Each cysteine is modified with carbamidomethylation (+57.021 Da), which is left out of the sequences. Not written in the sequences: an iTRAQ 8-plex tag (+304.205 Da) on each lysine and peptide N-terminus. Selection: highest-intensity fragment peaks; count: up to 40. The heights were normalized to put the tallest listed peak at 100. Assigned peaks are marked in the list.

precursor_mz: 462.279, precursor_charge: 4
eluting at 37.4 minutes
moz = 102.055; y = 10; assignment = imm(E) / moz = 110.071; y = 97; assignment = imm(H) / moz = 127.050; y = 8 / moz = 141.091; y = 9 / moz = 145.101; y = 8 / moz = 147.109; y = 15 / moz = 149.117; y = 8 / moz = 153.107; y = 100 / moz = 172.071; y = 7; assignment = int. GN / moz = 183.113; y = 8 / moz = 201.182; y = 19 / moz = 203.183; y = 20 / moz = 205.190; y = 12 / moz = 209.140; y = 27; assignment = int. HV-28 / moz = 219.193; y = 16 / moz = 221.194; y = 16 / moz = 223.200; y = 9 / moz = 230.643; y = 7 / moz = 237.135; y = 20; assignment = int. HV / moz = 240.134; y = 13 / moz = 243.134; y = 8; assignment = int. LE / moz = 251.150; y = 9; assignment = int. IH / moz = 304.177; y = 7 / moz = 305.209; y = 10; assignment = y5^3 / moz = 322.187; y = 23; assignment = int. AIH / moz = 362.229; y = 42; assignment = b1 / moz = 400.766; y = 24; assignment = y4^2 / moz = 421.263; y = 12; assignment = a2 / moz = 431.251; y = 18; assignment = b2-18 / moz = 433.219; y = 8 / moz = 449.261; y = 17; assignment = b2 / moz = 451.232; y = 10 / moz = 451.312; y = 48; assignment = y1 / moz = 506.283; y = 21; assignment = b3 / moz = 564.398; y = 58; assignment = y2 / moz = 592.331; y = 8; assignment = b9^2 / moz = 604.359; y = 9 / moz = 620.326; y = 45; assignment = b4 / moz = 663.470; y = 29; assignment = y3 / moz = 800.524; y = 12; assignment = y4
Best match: GSGNLEAIHVIK, 0.99
Modified residues: only the fixed ones | Calculated mass: 1845.0934 Da | Backbone bonds with an ion: 9 of 11 | Measured neutral mass: 1845.087 Da | Stretches of unproven order: L5-A7

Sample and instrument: organism=Capra hircus. The sample: strain: Anhui white goat; material: ovary; itraq mix: prepubertal and pubertal ovaries. Digestion of the proteins employed trypsin. The instrument used was Q Exactive HF.